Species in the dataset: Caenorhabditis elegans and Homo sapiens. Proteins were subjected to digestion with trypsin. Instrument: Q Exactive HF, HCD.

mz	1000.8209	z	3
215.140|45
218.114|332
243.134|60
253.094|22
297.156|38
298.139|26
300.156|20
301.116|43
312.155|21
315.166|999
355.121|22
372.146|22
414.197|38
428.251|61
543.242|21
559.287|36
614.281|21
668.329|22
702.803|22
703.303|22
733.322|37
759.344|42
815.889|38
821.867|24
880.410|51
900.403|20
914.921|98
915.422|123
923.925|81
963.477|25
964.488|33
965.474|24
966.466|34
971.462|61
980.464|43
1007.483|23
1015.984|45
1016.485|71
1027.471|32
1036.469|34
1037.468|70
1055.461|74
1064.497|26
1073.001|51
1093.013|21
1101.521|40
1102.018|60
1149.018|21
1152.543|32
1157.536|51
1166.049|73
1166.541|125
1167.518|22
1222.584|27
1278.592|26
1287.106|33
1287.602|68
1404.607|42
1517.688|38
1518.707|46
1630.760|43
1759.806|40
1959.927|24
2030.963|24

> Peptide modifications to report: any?
Yes: carbamidomethylation on C4.

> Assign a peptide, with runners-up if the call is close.
SVGC[Carbamidomethyl]TIDGQHPHDIIESIANGEIEIPAQ (confidence 99%)

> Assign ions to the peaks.
215.140 int TI | 218.114 y2 | 243.134 int IE | 253.094 int HD | 297.156 y3-18 | 298.139 y3-17 | 300.156 int GEI | 301.116 int DGQ | 315.166 y3 | 414.197 int IDGQ | 428.251 y4 | 702.803 b13^2 | 703.303 b13^2+i | 733.322 b7 | 759.344 b14^2 | 815.889 b15^2 | 880.410 b16^2 | 914.921 b17-18^2 | 915.422 b17-17^2 | 923.925 b17^2 | 964.488 y18-18^2 | 971.462 b18-18^2 | 980.464 b18^2 | 1007.483 b19-17^2 | 1015.984 b19^2 | 1016.485 b19^2+i | 1027.471 a10 | 1055.461 b10 | 1064.497 b20-17^2 | 1073.001 b20^2 | 1093.013 b21-17^2 | 1101.521 b21^2 | 1102.018 b21^2+i | 1157.536 b22-17^2 | 1166.049 b22^2 | 1166.541 b22^2+i | 1222.584 b23^2 | 1278.592 b24-17^2 | 1287.106 b24^2 | 1287.602 b24^2+i | 1404.607 b13 | 1517.688 b14 | 1630.760 b15 | 1759.806 b16 | 1959.927 b18 | 2030.963 b19

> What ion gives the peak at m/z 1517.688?
m/z: 1517.688 | Ion: b14 | Description: the first 14 residues (SVGCTIDGQHPHDI), charge 1+

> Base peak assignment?
m/z: 315.166 | Ion: y3 | Description: the last 3 residues (PAQ), charge 1+

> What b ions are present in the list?
b7, b10, b13, b14, b15, b16, b17, b18, b19, b20, b21, b22, b23 and b24.

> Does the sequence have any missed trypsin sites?
None present.